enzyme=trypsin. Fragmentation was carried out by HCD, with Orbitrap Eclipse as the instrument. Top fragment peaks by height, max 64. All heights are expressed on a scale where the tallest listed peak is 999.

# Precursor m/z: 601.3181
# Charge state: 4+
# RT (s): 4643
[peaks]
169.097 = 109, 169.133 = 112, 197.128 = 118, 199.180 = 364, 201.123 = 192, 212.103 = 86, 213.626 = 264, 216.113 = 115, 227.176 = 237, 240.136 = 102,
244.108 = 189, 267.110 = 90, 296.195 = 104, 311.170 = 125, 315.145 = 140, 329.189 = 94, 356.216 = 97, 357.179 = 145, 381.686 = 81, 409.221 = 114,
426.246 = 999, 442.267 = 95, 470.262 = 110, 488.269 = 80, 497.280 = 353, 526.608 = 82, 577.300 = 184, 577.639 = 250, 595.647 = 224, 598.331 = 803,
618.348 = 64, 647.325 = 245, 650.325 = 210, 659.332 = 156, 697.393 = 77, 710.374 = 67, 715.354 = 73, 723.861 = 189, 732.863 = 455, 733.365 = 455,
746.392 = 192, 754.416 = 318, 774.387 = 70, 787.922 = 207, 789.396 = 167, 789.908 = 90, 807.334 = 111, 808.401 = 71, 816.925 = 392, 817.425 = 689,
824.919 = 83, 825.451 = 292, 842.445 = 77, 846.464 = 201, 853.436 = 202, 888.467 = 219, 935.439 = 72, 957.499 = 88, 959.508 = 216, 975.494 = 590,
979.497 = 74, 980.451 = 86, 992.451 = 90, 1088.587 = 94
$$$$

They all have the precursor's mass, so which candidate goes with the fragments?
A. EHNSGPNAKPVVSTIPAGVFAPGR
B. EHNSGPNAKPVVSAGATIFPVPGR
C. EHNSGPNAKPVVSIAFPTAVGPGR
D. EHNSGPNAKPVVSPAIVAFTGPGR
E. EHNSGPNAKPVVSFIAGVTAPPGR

E - EHNSGPNAKPVVSFIAGVTAPPGR. How many b and y ions match? 5 for A, 6 for B, 8 for C, 5 for D and 17 for E.

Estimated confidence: secure
Annotation: y4 at 426.246 | y6 at 598.331 | b14++ isotope at 733.365 | b14++ at 732.863 | y5 at 497.280 | y8 at 754.416 | y9 at 825.451 | y4++ at 213.626 | b13-H2O++ at 650.325 | b17++ at 853.436 | internal-VT at 201.123 | b14-H2O++ at 723.861 | b15++ at 789.396 | b13++ at 659.332 | internal-PV at 197.128 | y4-NH3 at 409.221 | internal-PV-CO at 169.133 | b8 at 807.334 | internal-AP at 169.097 | internal-PVV at 296.195 | y3 at 329.189 | b2 at 267.110 | internal-PN at 212.103 | b16++ at 824.919 | b15+++ at 526.608 | y7 at 697.393 | b9 at 935.439
Apparently also in the isolation window: GWAAAVNFNPR [z=2] - b2 at 244.108 | b3 at 315.145 | y5 at 647.325 | y6 at 746.392 | y7 at 817.425 | y8 at 888.467 | y9 at 959.508